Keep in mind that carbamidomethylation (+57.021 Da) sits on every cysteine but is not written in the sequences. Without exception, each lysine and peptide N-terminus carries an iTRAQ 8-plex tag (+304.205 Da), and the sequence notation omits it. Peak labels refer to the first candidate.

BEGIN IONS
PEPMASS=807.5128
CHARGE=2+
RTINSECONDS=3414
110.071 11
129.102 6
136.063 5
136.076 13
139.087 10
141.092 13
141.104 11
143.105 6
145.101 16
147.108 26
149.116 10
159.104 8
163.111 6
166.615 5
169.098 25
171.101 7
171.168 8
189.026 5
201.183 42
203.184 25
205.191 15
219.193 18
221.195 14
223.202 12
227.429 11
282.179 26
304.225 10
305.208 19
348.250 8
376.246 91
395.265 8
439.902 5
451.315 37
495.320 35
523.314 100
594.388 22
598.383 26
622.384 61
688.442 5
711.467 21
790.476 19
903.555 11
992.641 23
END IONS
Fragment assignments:
y1	451.315
y2	598.383
y3	711.467
y6	992.641
b1	376.246
b2	523.314
b3	622.384
b5	790.476
b6	903.555
a1	348.250
a2	495.320
a3	594.388
PA internal	169.098
PAI internal	282.179
PAIL internal	395.265
cleaved tag	305.208
Proposed peptide: AFVPAILFK
How sure: confident
Could also be: none found
Mods: only the fixed ones | Elemental formula: C66[13C]14H128N16[15N]2O16 | Calculated mass: 1613.0166 Da | Error: -3.4 ppm | Bond coverage: 7 of 8 | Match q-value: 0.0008 | Order not shown by the fragments: P4-A5

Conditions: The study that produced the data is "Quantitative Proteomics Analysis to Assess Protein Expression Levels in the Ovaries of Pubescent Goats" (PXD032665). organism=Capra hircus. Cleavage enzyme: trypsin. Tandem mass spectra were obtained on Q Exactive HF.